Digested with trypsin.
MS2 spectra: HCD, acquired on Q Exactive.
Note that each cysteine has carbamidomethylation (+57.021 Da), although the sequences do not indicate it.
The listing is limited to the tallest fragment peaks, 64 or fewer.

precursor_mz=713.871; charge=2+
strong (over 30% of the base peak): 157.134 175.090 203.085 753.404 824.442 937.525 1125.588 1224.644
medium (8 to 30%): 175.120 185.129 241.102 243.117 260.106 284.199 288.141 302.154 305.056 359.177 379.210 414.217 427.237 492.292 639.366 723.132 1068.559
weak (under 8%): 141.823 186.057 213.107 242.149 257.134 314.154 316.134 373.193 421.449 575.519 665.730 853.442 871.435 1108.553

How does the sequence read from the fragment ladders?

Precursor record: m/z 713.871 | charge 2+ | neutral mass 1425.727 Da.

y series | from C-terminus | start H2O + H+ (19.018):
y1 175.120: +156.102 = R
y3 379.210: +204.090 = a mass that would fit F + G
y4 492.292: +113.082 = L/I
y5 639.366: +147.074 = F
y6 753.404: +114.038 = N
y7 824.442: +71.038 = A
y8 937.525: +113.083 = L/I
y9 1068.559: +131.034 = M
y10 1125.588: +57.029 = G
y11 1224.644: +99.056 = V
Last y ion to whole peptide (MH+): 202.09 = a mass that would fit A + M, or T + T

b-ion series, N-terminus onward, starting at 1.007 (a proton):
b2 203.085: +202.078 = a mass that would fit A + M, or D + S, or T + T
b3 302.154: +99.069 = V
b4 359.177: +57.023 = G

From these steps alone: {202.078}VGMLANFL{204.090}R. L stands for leucine or isoleucine, which have the same mass.

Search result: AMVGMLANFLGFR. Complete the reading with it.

- AM: calculated 202.078, observed 202.078
- GF: calculated 204.090, observed 204.090
Its calculated mass is 1425.726 Da, and the precursor gives 1425.727.

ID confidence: secure, 99%
Explained peaks:
ion	m/z
y1	175.120
y3	379.210
y4	492.292
y5	639.366
y6	753.404
y7	824.442
y8	937.525
y9	1068.559
y10	1125.588
y11	1224.644
b2	203.085
b3	302.154
b4	359.177
y10-NH3	1108.553
a2	175.090
internal LA-CO	157.134
internal LA	185.129
internal MVG	288.141
internal GMLA	373.193